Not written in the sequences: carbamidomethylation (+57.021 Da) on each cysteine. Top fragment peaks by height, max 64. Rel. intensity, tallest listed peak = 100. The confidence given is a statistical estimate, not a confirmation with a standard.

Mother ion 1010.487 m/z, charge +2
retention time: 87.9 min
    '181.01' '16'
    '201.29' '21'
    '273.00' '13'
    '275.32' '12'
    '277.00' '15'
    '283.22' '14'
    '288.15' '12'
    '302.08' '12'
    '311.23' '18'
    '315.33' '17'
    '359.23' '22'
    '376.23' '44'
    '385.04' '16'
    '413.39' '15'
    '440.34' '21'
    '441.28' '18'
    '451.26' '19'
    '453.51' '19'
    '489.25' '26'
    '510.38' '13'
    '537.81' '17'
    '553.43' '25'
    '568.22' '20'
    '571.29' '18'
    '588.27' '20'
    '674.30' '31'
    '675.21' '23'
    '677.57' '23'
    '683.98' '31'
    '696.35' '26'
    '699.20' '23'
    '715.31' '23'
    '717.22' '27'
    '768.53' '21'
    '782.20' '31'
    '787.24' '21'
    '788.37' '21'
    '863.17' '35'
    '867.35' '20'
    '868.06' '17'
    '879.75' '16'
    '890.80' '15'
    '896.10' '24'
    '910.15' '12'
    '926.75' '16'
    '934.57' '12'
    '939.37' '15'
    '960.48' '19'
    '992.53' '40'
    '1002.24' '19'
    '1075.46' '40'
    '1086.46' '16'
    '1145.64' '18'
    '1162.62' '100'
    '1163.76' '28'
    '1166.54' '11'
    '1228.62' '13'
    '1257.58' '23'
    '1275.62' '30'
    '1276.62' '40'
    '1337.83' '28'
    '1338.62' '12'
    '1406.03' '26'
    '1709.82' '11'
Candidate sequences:
1) FYTGFEISDQTGNALTQK - confident
Theoretical neutral mass: 2018.9585 Da
Protein match: RNA helicase aquarius isoform X1 (aqr, A0AC58HMG0)
Location: 310-327
Neutral mass: 2018.959 Da
Assigned peaks: 376.23 (y3 +TQK); 489.25 (y4 +L); 674.30 (y6 +NA); 960.48 (y9 +QTG); 1075.46 (y10 +D); 1162.62 (y11 +S); 1275.62 (y12 +I); 1709.82 (y16); 311.23 (b2 +FY); 359.23 (y3-NH3); 1257.58 (y12-H2O); 451.26 (b4-H2O); 283.22 (a2); 588.27 (a5); 717.22 (a6); 1163.76 (y11 isotope)

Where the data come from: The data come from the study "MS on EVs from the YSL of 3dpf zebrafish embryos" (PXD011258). organism=Danio rerio. Protease used: trypsin. The mass spectrometer used was LTQ Orbitrap, with HCD as the fragmentation method. The fragment scans are low resolution (about ±0.5 m/z).